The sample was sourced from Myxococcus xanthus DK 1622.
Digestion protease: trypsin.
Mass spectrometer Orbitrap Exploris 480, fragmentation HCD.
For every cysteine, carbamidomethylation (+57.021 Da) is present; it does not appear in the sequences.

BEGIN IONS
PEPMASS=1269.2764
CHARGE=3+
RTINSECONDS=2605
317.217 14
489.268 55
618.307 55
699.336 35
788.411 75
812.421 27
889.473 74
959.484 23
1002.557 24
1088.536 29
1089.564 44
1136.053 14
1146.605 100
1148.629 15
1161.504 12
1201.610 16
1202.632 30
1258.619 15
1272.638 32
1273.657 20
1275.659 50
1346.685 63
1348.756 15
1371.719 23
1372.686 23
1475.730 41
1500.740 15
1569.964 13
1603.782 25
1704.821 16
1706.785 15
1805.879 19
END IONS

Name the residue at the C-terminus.
K = lysine.

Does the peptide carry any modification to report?
Nope.

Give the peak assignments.
y3	317.217
y5	489.268
y6	618.307
y8	788.411
y9	889.473
y10	1002.557
y11	1089.564
y12	1146.605
y13	1275.659
y14	1346.685
y15	1475.730
y16	1603.782
y17	1704.821
y18	1805.879
b7	699.336
b8	812.421
b9	959.484
b10	1088.536
b11	1201.610
b12	1272.638
b13	1371.719
b14	1500.740
y13-NH3	1258.619

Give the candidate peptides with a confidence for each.
GLDDAQVLFELAVEANDEATTQEAEGSLTGLEGDVAK
Assignment confidence: 99%
Other candidates: none

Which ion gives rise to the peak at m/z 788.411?
m/z 788.411 is assigned as y8, that is, the last 8 residues (GLEGDVAK), charge 1+.

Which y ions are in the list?
y3, y5, y6, y8, y9, y10, y11, y12, y13, y14, y15, y16, y17 and y18.